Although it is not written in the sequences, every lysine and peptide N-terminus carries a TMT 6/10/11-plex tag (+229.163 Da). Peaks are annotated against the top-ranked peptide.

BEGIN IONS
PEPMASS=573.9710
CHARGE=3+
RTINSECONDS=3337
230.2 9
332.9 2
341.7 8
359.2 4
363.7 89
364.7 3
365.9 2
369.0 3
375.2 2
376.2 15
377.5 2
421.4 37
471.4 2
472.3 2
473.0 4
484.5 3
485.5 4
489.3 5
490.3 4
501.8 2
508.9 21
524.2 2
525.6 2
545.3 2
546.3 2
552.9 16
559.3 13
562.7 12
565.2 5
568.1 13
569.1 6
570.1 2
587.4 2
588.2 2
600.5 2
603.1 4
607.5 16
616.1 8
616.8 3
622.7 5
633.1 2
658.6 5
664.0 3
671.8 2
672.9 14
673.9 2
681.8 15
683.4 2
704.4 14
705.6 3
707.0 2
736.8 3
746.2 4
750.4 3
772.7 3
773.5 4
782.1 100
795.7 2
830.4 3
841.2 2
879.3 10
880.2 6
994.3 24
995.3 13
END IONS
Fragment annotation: 376.2 y1; 489.3 y2; 704.4 y4; 421.4 y5(2+); 681.8 y9(2+); 750.4 b4; 879.3 b5; 508.9 b6(2+); 672.9 b9(2+); 559.3 y7(2+) or b7(2+); 607.5 b8-H2O(2+) or y8-NH3(2+); 568.1 p-H2O(3+); 705.6 y4 M+1; 880.2 b5 M+1
Call: EMIFEDTNLK and a sodium ion in place of a proton (+21.982 Da), position not fixed by the fragments (90%)
Species: Homo sapiens
Precursor neutral mass: 1718.891 Da

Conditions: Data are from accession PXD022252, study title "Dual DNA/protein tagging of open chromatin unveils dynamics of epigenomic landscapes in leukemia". This one is from Homo sapiens. Experimental condition: material: nuclear lysate; extract: streptavidin enrichment of biotin-tagged chromatin proteins. Digestion protease: trypsin. Setup: LTQ Orbitrap, CID. The fragment scans are low resolution (about ±0.5 m/z).